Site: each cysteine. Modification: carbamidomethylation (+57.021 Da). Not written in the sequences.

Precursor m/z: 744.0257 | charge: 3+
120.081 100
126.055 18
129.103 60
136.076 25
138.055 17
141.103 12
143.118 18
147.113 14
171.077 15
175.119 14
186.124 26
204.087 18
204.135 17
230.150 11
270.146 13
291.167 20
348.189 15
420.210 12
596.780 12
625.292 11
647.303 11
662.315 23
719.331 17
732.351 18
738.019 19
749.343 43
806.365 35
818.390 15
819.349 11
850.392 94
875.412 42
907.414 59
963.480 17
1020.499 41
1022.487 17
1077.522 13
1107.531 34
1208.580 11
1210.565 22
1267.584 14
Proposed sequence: KEHESQQKQSLNVEFQDR (confidence 60%)
Neutral mass: 2229.055 Da
Ions assigned: 120.081 [F immonium]; 907.414 [y7+]; 1020.499 [y8+]; 1107.531 [y9+]; 1210.565 [b10+]; 738.019 [precursor-H2O+++]; 175.119 [y1+]; 596.780 [b10-H2O++]; 230.150 [a2+]

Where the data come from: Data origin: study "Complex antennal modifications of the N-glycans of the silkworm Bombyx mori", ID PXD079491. Species: Bombyx mori. Sample details: extract: HILIC glycopeptide enrichment, trypsin in-solution digest. Peptides were produced with trypsin as the protease. The instrument was Q Exactive HF, and the fragmentation method was HCD.